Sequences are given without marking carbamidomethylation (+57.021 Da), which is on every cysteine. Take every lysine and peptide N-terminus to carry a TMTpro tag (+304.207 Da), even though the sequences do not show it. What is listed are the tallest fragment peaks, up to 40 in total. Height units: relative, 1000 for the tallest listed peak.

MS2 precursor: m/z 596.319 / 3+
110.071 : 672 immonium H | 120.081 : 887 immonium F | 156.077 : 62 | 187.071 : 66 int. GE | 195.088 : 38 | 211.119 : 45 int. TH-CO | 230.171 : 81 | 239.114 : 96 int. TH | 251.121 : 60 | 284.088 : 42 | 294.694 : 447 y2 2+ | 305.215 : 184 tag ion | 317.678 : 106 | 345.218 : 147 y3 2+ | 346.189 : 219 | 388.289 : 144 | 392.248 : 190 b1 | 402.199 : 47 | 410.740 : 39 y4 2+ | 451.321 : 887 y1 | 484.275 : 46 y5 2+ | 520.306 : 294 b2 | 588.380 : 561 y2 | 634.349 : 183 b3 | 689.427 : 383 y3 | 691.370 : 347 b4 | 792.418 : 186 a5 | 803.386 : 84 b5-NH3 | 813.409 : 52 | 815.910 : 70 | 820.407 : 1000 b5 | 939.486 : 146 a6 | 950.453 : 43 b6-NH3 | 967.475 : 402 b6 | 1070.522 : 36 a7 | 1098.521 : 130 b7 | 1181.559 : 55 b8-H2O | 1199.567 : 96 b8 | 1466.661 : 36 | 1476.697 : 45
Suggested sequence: SQNGEFMTHK
Posterior probability: 0.99
Modified residues: only the fixed ones; Matched intensity: 88%; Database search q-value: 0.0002; Precursor neutral mass: 1785.935 Da; Stretches of unproven order: none

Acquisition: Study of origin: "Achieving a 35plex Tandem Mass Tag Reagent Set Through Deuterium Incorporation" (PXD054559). The biological material was derived from Homo sapiens. Conditions of this sample: material: cells. Digestion enzyme: trypsin. Fragment ions were generated by HCD.